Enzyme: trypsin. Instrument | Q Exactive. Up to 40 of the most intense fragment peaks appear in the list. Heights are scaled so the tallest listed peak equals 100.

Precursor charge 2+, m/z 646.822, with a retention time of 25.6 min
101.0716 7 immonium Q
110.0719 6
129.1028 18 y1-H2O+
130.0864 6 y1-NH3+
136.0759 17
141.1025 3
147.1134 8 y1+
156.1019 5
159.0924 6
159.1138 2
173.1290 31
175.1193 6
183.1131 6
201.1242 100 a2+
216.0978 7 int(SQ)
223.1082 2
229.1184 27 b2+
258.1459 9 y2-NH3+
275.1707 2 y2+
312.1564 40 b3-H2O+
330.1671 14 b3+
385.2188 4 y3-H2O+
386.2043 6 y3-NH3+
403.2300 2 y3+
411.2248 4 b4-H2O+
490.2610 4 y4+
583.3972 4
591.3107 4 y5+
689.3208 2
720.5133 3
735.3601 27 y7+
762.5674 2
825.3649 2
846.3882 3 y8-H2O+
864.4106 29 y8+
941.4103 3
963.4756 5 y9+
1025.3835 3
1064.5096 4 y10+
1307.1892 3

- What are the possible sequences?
  DITVEGSTSQQK
P(correct): 0.99

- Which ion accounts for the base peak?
  Ion: a2+. m/z: 201.1242. Corresponds to the first 2 residues (DI), charge 1+, minus CO.

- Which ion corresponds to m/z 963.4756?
  Ion y9+ is the peak at m/z 963.4756: the last 9 residues (VEGSTSQQK), charge 1+.

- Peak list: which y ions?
  y1, y2, y3, y4, y5, y7, y8, y9 and y10.